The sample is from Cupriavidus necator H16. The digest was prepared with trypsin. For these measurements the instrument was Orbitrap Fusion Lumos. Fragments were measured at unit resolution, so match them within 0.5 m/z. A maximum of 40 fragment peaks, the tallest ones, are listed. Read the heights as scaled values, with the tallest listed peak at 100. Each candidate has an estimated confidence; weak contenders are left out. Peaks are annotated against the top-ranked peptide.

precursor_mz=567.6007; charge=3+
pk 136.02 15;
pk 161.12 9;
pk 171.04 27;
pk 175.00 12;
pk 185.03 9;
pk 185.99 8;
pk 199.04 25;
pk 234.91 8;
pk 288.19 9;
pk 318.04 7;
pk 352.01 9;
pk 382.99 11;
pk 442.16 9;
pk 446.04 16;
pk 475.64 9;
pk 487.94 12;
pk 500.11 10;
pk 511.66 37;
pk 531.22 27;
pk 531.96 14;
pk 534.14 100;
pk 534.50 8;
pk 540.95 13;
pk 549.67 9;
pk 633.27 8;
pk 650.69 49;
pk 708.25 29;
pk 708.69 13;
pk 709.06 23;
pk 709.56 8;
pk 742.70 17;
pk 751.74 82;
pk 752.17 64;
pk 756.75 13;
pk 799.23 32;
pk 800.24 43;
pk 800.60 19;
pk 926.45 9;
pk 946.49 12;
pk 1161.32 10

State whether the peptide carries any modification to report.
No modification to report.

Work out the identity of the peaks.
175.00 is y1 +R | 531.22 is y4 +VTR | 511.66 is y8++ | 650.69 is y10++ +YD | 708.25 is y11++ +D | 751.74 is y12++ +S | 800.24 is y13++ +P | 534.14 is y13+++ | 199.04 is b2 +TP | 382.99 is b4-H2O | 171.04 is a2 | 136.02 is imm(Y)

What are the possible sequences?
TPSDYDYNVDVTRR
ID confidence: very high

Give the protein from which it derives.
Fructose-bisphosphate aldolase, plasmid (cbbAP, Q59101), residues 114 to 127.

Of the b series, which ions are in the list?
b2.

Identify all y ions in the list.
y1, y4, y8, y10, y11, y12 and y13.

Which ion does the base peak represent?
The peak at m/z 534.14 is the ion y13+++, which here means the last 13 residues (PSDYDYNVDVTRR), charge 3+.